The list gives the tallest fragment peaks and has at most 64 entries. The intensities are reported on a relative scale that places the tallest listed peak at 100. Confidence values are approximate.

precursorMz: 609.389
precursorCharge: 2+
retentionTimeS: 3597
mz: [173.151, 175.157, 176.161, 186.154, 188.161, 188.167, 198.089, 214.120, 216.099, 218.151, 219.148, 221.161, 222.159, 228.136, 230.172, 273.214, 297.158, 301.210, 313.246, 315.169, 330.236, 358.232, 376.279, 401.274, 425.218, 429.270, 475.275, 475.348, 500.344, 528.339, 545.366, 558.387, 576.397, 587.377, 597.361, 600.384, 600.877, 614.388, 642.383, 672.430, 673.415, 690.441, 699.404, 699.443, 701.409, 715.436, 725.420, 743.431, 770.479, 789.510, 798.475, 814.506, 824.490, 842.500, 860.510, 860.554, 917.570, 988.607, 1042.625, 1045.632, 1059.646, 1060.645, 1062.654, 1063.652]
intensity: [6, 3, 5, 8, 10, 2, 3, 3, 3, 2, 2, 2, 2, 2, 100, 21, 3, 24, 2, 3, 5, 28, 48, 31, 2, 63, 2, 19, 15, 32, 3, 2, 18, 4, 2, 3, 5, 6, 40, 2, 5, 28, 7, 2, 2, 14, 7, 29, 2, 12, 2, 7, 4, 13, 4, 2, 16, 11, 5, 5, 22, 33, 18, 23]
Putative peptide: [TMT6plex]-AGAVNTVK[TMT6plex]
Match confidence: very strong
Formula: C48[13C]8H98N12[15N]2O15
Monoisotopic mass: 1216.7545 Da
Backbone bonds with an ion: 7 of 7
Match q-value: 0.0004
Organism: Desulfitobacterium hafniense
Measured neutral mass: 1216.763 Da
Fragment annotation:
* 198.089 = int. NT-H2O
* 214.120 = int. VN
* 216.099 = int. NT
* 228.136 = int. GAV
* 230.172 = cleaved tag
* 273.214 = a1
* 297.158 = int. VNT-H2O
* 301.210 = b1
* 315.169 = int. VNT
* 330.236 = a2
* 358.232 = b2
* 376.279 = y1
* 401.274 = a3
* 429.270 = b3
* 475.348 = y2
* 500.344 = a4
* 528.339 = b4
* 558.387 = y3-H2O
* 576.397 = y3
* 600.384 = precursor-H2O++
* 600.877 = precursor-NH3++
* 614.388 = a5
* 642.383 = b5
* 672.430 = y4-H2O
* 673.415 = y4-NH3
* 690.441 = y4
* 715.436 = a6
* 725.420 = b6-H2O
* 743.431 = b6
* 789.510 = y5
* 814.506 = a7
* 824.490 = b7-H2O
* 842.500 = b7
* 860.554 = y6
* 917.570 = y7

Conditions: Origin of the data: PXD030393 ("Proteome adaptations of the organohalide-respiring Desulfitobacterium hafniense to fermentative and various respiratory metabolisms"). Source species: Desulfitobacterium hafniense DCB-2. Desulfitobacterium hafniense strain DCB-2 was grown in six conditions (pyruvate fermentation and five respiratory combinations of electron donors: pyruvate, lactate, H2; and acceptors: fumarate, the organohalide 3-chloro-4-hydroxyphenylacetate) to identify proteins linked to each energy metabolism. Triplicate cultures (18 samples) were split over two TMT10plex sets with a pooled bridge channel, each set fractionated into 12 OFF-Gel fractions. Sample details: strain: DCB-2; material: cells; extract: OFF-Gel peptide fraction; fraction: 12. The enzyme used for digestion was trypsin. Setup: Orbitrap Fusion Lumos, HCD.